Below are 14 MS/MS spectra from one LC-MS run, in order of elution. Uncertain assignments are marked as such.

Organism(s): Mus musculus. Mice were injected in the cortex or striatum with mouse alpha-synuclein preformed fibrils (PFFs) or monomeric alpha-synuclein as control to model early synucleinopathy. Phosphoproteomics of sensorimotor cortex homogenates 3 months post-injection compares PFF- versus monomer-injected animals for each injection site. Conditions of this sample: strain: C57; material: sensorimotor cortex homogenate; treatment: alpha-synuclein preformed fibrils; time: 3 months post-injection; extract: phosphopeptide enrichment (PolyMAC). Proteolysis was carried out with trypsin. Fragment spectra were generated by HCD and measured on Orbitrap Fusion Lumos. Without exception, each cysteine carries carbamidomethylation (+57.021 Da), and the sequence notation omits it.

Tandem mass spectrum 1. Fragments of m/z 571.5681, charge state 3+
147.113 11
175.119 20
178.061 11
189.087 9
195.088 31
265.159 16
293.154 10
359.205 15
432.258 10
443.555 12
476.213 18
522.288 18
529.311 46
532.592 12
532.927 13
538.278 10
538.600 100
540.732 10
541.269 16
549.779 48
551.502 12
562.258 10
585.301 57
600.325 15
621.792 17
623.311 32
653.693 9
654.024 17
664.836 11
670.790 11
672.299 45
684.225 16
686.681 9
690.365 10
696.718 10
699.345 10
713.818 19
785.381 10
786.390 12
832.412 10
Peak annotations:
147.113,y1
189.087,b2
623.311,y12-H3PO4++
672.299,y12++
713.818,y13-H3PO4++
Candidate peptides:
#1 TST[Phospho]PVRS[Phospho]PGGSTM[Oxidation]MK - 0.20
#2 TST[Phospho]PVRS[Phospho]PGGSTMM[Oxidation]K - 0.20
#3 TST[Phospho]PVRSPGGS[Phospho]TM[Oxidation]MK - 0.10

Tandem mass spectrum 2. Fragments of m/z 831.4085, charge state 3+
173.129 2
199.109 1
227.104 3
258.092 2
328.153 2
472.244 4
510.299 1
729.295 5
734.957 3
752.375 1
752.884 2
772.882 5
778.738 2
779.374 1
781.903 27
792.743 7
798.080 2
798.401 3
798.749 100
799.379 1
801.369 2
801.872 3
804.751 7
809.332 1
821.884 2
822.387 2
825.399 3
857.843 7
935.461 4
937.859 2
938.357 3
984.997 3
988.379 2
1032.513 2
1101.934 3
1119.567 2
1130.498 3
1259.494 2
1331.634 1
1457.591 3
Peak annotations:
772.882,y13++
779.374,y20+++
798.749,precursor-H3PO4+++
825.399,precursor-H2O+++
935.461,y16++
984.997,y17++
1119.567,y20-H3PO4++
1331.634,y11
Candidate peptides:
#1 RTVS[Phospho]VPVEGRPHGEHEYHLGR - 0.60
#2 RT[Phospho]VSVPVEGRPHGEHEYHLGR - 0.30
From protein: Ras/Rap GTPase-activating protein SynGAP (Syngap1, F6SEU4); Taxon: Mus musculus

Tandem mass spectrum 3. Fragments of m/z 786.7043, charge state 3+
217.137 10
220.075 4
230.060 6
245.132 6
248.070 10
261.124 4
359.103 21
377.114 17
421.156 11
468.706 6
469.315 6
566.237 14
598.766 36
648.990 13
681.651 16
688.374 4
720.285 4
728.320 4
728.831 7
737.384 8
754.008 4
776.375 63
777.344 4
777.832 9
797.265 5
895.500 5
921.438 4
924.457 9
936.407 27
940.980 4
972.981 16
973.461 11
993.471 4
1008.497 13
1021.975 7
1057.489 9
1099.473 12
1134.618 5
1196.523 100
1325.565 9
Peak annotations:
217.137,a2
245.132,b2
469.315,y4
681.651,y18+++
924.457,y17-H3PO4++
972.981,y18-H3PO4++
993.471,b19-H3PO4++
1008.497,y19-H3PO4++
1021.975,y18++
1057.489,b9
1134.618,y11
Candidate peptides:
#1 IMAPPERDM[Oxidation]S[Phospho]PPEGDVAPPKK - 0.90
Chemical formula: C98H161N26O35PS2; Matched intensity: 19%; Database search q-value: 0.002; From protein: Capping protein inhibiting regulator of actin like (Cracdl, E9Q3M9); Taxon: Mus musculus

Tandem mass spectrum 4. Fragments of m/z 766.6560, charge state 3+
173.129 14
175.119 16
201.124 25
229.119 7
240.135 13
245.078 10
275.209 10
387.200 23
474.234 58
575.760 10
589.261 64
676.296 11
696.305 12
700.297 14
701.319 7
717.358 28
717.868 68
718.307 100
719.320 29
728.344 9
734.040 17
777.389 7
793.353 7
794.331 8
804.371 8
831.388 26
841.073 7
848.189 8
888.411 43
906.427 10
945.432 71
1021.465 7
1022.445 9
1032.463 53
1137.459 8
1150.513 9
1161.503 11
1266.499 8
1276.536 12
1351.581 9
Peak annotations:
175.119,y1
201.124,a2
229.119,b2
245.078,int(ED)
387.200,y3
474.234,y4
589.261,y5
700.297,y6-H2O
718.307,y6
831.388,y7
888.411,y8
945.432,y9
1032.463,y10
1137.459,b10
1161.503,y11
1266.499,b11
1276.536,y12
Candidate peptides:
#1 DLKGPS[Phospho]SQEDESGGLEDSPDR - 0.50
#2 DLKGPSS[Phospho]QEDESGGLEDSPDR - 0.45
From protein: Band 4.1-like protein 1 (Epb41l1, Q9Z2H5); Taxon: Mus musculus

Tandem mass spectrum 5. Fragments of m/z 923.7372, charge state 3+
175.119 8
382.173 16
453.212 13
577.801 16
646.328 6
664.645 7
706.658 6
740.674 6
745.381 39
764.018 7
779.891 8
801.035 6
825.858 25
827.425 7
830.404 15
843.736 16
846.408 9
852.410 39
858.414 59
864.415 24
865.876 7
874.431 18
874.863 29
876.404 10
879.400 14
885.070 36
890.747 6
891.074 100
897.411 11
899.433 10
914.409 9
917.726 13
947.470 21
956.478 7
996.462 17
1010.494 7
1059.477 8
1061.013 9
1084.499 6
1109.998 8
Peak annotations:
175.119,y1
382.173,b4
453.212,b5
577.801,y11++
646.328,y12++
745.381,y14++
779.891,y15-H3PO4++
827.425,y7
830.404,y16-H3PO4++
879.400,y16++
891.074,precursor-H3PO4+++
914.409,b10-H3PO4
917.726,precursor-H2O+++
947.470,y18-H3PO4++
996.462,y18++
1059.477,y20-H3PO4++
1109.998,y21-H3PO4++
Candidate peptides:
#1 [Gln->pyro-Glu]-QAAQATGS[Phospho]PHTS[Phospho]PTHGGGRPMPMPVR - 0.90
Chemical formula: C109H175N37O40P2S2; Matched intensity: 47%; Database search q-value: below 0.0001

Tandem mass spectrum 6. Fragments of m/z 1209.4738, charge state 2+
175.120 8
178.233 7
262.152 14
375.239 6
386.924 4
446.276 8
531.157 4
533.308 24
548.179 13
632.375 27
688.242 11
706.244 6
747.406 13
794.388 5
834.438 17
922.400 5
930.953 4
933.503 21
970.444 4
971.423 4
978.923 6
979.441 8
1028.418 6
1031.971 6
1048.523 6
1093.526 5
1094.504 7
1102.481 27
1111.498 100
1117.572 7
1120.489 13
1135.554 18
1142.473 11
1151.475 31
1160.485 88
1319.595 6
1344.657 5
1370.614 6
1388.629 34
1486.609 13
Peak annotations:
175.120,y1
262.152,y2
375.239,y3
446.276,y4
531.157,b5-NH3
533.308,y5
548.179,b5
632.375,y6
688.242,b7-H2O
706.244,b7
747.406,y7
834.438,y8
922.400,y18-H3PO4++
933.503,y9
979.441,y19-H3PO4++
1028.418,y19++
1048.523,y10
1135.554,y11
1160.485,precursor-H3PO4++
1319.595,y13-H3PO4
1486.609,y14-H3PO4
Candidate peptides:
#1 SCDNASAKS[Phospho]S[Phospho]DSDVSDVSAISR - 0.85
#2 SCDNASAKS[Phospho]SDS[Phospho]DVSDVSAISR - 0.10
Chemical formula: C86H146N28O47P2S; Matched intensity: 53%; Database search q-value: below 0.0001; From protein: Regulating synaptic membrane exocytosis protein 1 (Rims1, Q99NE5); Taxon: Mus musculus

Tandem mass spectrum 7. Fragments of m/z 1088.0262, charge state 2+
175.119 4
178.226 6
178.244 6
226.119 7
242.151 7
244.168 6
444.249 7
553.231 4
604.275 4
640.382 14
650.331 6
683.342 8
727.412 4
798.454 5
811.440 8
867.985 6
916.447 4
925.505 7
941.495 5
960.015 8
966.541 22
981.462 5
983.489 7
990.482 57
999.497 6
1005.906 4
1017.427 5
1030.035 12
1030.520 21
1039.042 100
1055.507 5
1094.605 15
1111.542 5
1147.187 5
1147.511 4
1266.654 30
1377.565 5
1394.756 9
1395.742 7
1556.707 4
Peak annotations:
175.119,y1
226.119,int(QP)
640.382,y6
683.342,b7-H3PO4
727.412,y7
798.454,y8
811.440,y16++
867.985,y17++
925.505,y18++
960.015,y19-H3PO4++
966.541,y10
983.489,b10-H3PO4
1039.042,precursor-H3PO4++
1094.605,y11
1111.542,b11-H3PO4
1266.654,y13
1394.756,y14
Candidate peptides:
#1 SAS[Phospho]DINLKGDQPAASPGPTLR - 0.50
#2 S[Phospho]ASDINLKGDQPAASPGPTLR - 0.40
From protein: SH3 and multiple ankyrin repeat domains protein 3 (Shank3, Q4ACU6); Taxon: Mus musculus

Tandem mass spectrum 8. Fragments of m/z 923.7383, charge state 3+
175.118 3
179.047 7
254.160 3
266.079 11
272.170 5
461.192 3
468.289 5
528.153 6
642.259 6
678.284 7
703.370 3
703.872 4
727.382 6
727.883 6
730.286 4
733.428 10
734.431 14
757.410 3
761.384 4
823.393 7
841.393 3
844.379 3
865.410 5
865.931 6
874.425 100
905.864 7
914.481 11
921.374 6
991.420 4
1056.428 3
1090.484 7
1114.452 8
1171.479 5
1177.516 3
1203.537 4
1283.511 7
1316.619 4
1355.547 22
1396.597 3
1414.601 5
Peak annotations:
179.047,y1
266.079,y2
642.259,b12-H2O++
678.284,y13++
1056.428,b9
1114.452,y10
1171.479,y11
1203.537,b12-H3PO4
1283.511,b12-H2O
1316.619,b13-H3PO4
1355.547,y13
1396.597,b13-H2O
1414.601,b13
Candidate peptides:
#1 SRTLS[Phospho]QSSESGTLPSGPPGHTMEVSC - 0.20
#2 S[Phospho]RTLSQSSESGTLPSGPPGHTMEVSC - 0.20
#3 SRTLSQS[Phospho]SESGTLPSGPPGHTMEVSC - 0.20
#4 SRTLSQSS[Phospho]ESGTLPSGPPGHTMEVSC - 0.15

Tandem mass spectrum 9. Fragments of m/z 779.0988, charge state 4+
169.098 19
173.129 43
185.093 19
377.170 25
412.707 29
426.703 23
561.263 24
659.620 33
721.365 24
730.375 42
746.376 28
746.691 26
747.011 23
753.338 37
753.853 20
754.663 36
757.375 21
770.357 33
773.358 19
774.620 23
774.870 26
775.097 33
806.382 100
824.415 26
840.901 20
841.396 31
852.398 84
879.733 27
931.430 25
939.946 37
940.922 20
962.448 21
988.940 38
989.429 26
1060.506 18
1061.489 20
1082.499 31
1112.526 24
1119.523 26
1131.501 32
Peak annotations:
185.093,int(PS)
377.170,b7++
426.703,b8++
659.620,y17+++
753.338,b7
754.663,y20+++
806.382,y14++
840.901,y15-H3PO4++
841.396,y15-H3PO4++ M+1
852.398,b8
931.430,b9-H2O
939.946,y17-H3PO4++
988.940,y17++
1082.499,y20-H3PO4++
1119.523,b11-H2O
1131.501,y20++
Candidate peptides:
#1 EGTGRDHVPSTPTS[Phospho]PFGDSMESSTELRR - 0.60

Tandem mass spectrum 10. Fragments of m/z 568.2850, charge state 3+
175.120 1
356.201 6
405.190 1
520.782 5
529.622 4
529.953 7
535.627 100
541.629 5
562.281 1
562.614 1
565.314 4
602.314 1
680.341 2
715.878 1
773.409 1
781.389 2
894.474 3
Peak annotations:
175.120,y1
356.201,b6-H3PO4++
405.190,b6++
520.782,b9-H3PO4++
535.627,precursor-H3PO4+++
562.281,precursor-H2O+++
562.614,precursor-NH3+++
565.314,y4
602.314,b10-H3PO4++
680.341,y5
715.878,b12-H3PO4++
781.389,y6
894.474,y7
Candidate peptides:
#1 RLS[Phospho]RTDLTDYLNR - 0.75
#2 RLSRT[Phospho]DLTDYLNR - 0.25
From protein: Cytochrome b-c1 complex subunit 1, mitochondrial (Uqcrc1, Q9CZ13); Taxon: Mus musculus

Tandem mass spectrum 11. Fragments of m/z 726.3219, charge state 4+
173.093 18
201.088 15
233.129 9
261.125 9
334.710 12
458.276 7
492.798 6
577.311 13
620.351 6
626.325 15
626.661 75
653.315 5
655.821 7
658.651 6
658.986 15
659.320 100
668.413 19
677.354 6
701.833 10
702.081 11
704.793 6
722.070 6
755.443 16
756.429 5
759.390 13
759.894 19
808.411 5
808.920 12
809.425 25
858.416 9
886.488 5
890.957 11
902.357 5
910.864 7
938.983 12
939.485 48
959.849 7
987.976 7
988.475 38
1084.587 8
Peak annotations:
334.710,y6++
458.276,y4
492.798,y9++
668.413,y6
701.833,precursor-H3PO4++++
702.081,precursor-H3PO4++++ M+1
722.070,precursor-NH3++++
755.443,y7
759.390,y14-H2O++
759.894,y14-H2O++ M+1
910.864,b16-H3PO4++
959.849,b16++
Candidate peptides:
#1 DDDSDVHS[Phospho]PRYSFSDDTKSPLSVPR - 0.20
#2 DDDSDVHSPRYS[Phospho]FSDDTKSPLSVPR - 0.15
#3 DDDSDVHSPRYSFS[Phospho]DDTKSPLSVPR - 0.10
#4 DDDS[Phospho]DVHSPRYSFSDDTKSPLSVPR - 0.05

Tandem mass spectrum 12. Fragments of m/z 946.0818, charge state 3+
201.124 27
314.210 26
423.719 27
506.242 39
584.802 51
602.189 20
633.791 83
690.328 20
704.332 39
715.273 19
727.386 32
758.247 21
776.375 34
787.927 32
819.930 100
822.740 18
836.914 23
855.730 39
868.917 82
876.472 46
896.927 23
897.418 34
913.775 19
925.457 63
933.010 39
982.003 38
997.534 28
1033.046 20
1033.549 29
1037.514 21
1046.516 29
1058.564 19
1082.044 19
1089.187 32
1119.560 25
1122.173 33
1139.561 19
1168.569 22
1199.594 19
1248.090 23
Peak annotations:
423.719,y7++
506.242,y4
584.802,y11-H3PO4++
633.791,y11++
690.328,y12++
727.386,y14-H3PO4++
776.375,y14++
819.930,y16-H3PO4++
836.914,y16-CH4SO++
868.917,y16++
876.472,y17-H3PO4++
925.457,y17++
933.010,y18-H3PO4++
982.003,y18++
997.534,y19-H3PO4++
1033.046,y20-H3PO4++
1033.549,y20-H3PO4++ M+1
1037.514,y19-H2O++
1046.516,y19++
1082.044,y20++
1139.561,y21++
1248.090,y23++
Candidate peptides:
#1 SSS[Phospho]CGDAELLGQATLPVGS[Phospho]PSRPM[Oxidation]SR - 0.30
#2 S[Phospho]SSCGDAELLGQATLPVGS[Phospho]PSRPM[Oxidation]SR - 0.25
#3 SS[Phospho]SCGDAELLGQATLPVGS[Phospho]PSRPM[Oxidation]SR - 0.25
From protein: Phospholipid transfer protein C2CD2L (C2cd2l, Q80X80); Taxon: Mus musculus

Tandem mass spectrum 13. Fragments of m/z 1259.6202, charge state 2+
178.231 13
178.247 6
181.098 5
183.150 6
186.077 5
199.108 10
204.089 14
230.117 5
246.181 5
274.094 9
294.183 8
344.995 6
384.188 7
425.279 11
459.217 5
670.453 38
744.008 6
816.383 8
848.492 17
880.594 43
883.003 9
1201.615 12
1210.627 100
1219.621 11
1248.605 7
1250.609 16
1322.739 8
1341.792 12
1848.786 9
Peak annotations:
181.098,int(PT-H2O)
199.108,int(PT)
246.181,y2
425.279,int(IPTI)
670.453,y6
848.492,y15++
880.594,y8
883.003,y16-H3PO4++
1210.627,precursor-H3PO4++
1250.609,precursor-H2O++
1341.792,y12
1848.786,b16
Candidate peptides:
#1 [Gln->pyro-Glu]-QSNVEDS[Phospho]PEKTCSIPIPTIIVK - 0.85
Chemical formula: C106H177N26O40PS; Matched intensity: 67%; From protein: SH3 and multiple ankyrin repeat domains protein 2 (Shank2, Q80Z38); Taxon: Mus musculus

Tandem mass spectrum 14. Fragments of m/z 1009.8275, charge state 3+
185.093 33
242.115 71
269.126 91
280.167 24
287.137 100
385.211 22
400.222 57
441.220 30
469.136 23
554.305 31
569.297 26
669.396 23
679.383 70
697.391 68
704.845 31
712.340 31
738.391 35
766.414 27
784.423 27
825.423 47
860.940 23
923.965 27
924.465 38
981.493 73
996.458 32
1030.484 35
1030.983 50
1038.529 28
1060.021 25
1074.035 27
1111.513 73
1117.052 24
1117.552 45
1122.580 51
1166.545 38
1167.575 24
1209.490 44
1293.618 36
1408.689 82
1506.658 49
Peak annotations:
185.093,y2-H3PO4
242.115,y3-H3PO4
269.126,b3-H2O
287.137,b3
385.211,int(PTVS)
400.222,b4
441.220,int(PPVM[Oxidation])
469.136,y4
554.305,int(PPVM[Oxidation]I)
569.297,int(PTVSPS)
669.396,a7
679.383,b7-H2O
697.391,b7
704.845,y13-H3PO4++
766.414,b8-H2O
784.423,b8
981.493,y18-H3PO4++
1030.484,y18++
1030.983,y18++ M+1
1111.513,y10-H3PO4
1117.052,y21-H3PO4++
1117.552,y21-H3PO4++ M+1
1209.490,y10
1408.689,y13-H3PO4
1506.658,y13
Candidate peptides:
#1 GTQLPTVSPSPPVM[Oxidation]IPTVPHTEYIEGS[Phospho]P - 0.90
Chemical formula: C132H208N31O46PS; Matched intensity: 71%; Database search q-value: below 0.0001; From protein: Microtubule-associated protein 6 (Map6, Q7TSJ2); Taxon: Mus musculus